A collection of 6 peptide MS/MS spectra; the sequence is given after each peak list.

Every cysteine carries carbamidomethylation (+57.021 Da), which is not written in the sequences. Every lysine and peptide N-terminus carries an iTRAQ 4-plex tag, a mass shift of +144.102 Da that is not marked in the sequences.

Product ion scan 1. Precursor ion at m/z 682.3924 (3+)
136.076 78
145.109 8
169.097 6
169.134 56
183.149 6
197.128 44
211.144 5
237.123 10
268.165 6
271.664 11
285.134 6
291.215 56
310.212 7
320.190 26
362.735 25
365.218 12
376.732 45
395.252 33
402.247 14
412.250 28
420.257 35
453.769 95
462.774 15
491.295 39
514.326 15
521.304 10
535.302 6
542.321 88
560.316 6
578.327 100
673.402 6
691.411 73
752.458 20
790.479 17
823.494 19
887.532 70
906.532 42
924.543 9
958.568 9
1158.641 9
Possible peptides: {"IHFPLATYAPVISAEK": "very strong"}
Identified fragments:
mz,ion
136.08,immonium Y
145.11,tag ion
169.10,internal AP
169.13,internal PV-CO
183.15,internal PL-CO
197.13,internal PV
211.14,internal PL
268.17,internal APV
271.66,b3 2+
285.13,internal HF
291.22,y1
310.21,internal PVI
320.19,b4 2+
376.73,b5 2+
395.25,b2
402.25,y2-H2O
412.25,b6 2+
420.26,y2
453.77,b7-H2O 2+
462.77,b7 2+
491.30,y3
514.33,a3
535.30,b8-H2O 2+
542.32,b3
560.32,y4-H2O
578.33,y4
673.40,y5-H2O
691.41,y5
752.46,b5
790.48,y6
823.49,b6
887.53,y7
906.53,b7-H2O
924.54,b7
958.57,y8
1158.64,b9

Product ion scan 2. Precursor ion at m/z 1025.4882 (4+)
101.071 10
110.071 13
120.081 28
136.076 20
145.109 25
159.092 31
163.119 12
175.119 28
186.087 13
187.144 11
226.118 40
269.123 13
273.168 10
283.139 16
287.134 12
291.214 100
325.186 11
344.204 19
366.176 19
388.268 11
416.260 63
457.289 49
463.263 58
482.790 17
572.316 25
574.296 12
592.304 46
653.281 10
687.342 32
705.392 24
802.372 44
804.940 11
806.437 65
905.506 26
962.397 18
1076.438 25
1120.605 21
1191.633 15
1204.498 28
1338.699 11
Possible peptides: {"QAIDDDCNQTGQMTAGLLDWPQGTFASQVTLEGDK": "very strong"}
Identified fragments:
mz,ion
101.07,immonium Q
120.08,immonium F
145.11,tag ion
159.09,immonium W
186.09,internal GQ
226.12,internal PQ
269.12,internal QTG-H2O
273.17,b1
283.14,internal PQG
287.13,internal QTG
291.21,y1
344.20,b2
457.29,b3
463.26,y3
572.32,b4
574.30,y4-H2O
592.30,y4
687.34,b5
705.39,y5
802.37,b6
806.44,y6
905.51,y7
962.40,b7
1076.44,b8
1120.61,y9
1191.63,y10
1204.50,b9
1338.70,y11

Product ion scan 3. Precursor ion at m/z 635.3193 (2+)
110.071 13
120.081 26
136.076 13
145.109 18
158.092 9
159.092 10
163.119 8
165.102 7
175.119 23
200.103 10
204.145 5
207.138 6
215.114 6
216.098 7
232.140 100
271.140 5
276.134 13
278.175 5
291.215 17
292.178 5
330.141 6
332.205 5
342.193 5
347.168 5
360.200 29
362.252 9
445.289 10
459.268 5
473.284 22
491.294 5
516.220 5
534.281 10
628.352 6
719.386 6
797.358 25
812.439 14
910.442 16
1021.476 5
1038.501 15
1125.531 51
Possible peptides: {"SQIYTWDGR": "very strong"}
Identified fragments:
mz,ion
136.08,immonium Y
145.11,tag ion
158.09,y1-NH3
159.09,immonium W
175.12,y1
204.15,a1
215.11,y2-NH3
232.14,b1
330.14,y3-NH3
332.21,a2
342.19,b2-H2O
347.17,y3
360.20,b2
445.29,a3
473.28,b3
516.22,y4-NH3
719.39,b5-H2O
797.36,y6
910.44,y7
1021.48,b7-NH3
1038.50,b7

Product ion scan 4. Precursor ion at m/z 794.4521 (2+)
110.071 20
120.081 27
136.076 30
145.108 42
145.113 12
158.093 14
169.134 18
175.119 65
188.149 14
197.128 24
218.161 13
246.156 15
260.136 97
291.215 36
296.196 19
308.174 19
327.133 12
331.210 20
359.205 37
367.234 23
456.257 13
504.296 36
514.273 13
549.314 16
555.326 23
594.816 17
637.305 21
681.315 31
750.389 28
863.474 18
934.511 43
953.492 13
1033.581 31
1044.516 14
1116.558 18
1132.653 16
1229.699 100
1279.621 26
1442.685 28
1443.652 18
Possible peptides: {"DVPVVAILGSGGGFR": "very strong"}
Identified fragments:
mz,ion
120.08,immonium F
145.11,tag ion
158.09,y1-NH3
169.13,internal VP-CO
175.12,y1
197.13,internal VP
260.14,b1
296.20,internal VPV
331.21,a2
359.21,b2
367.23,internal PVVA
456.26,b3
555.33,b4
637.31,y7
750.39,y8
863.47,y9
934.51,y10
1033.58,y11
1132.65,y12
1229.70,y13

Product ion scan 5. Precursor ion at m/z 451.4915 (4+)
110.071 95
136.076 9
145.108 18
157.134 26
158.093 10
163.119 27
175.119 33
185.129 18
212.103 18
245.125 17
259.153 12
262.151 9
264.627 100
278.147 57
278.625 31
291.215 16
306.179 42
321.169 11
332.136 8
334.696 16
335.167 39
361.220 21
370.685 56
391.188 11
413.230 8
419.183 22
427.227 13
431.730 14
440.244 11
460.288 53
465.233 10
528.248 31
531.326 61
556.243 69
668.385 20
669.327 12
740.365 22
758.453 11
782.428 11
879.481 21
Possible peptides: {"NCHLAIAPNHAVVSR": "strong"}
Identified fragments:
mz,ion
110.07,immonium H
145.11,tag ion
157.13,internal LA-CO
158.09,y1-NH3
175.12,y1
185.13,internal LA
212.10,internal PN
245.13,y2-NH3
259.15,b1
262.15,y2
278.63,b3 2+
334.70,y6 2+
335.17,b4 2+
361.22,y3
370.69,b5 2+
391.19,a2
419.18,b2
427.23,b6 2+
431.73,y8-NH3 2+
440.24,y8 2+
460.29,y4
528.25,a3
531.33,y5
556.24,b3
668.39,y6
669.33,b4
740.37,b5
782.43,y7
879.48,y8

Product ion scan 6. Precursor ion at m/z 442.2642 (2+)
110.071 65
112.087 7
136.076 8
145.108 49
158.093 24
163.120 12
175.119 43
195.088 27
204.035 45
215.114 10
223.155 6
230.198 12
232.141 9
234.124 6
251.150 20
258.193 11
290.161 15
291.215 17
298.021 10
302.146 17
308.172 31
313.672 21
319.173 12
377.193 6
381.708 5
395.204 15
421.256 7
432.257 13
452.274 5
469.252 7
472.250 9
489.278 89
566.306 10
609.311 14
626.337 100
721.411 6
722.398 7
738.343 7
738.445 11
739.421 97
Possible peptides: {"LHGLSGR": "very strong"}
Identified fragments:
mz,ion
110.07,immonium H
112.09,immonium R-NH3
145.11,tag ion
158.09,y1-NH3
175.12,y1
195.09,internal HG
215.11,y2-NH3
230.20,a1
232.14,y2
258.19,b1
302.15,y3-NH3
308.17,internal HGL
313.67,y6 2+
319.17,y3
395.20,internal HGLS
432.26,y4
452.27,b3
472.25,y5-NH3
489.28,y5
609.31,y6-NH3
626.34,y6

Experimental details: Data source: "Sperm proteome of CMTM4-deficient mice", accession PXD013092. The origin of the sample is Mus musculus. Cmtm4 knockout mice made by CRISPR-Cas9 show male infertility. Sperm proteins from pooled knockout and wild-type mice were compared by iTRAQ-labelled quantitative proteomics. The sample was digested using trypsin. The instrument in this experiment was Q Exactive.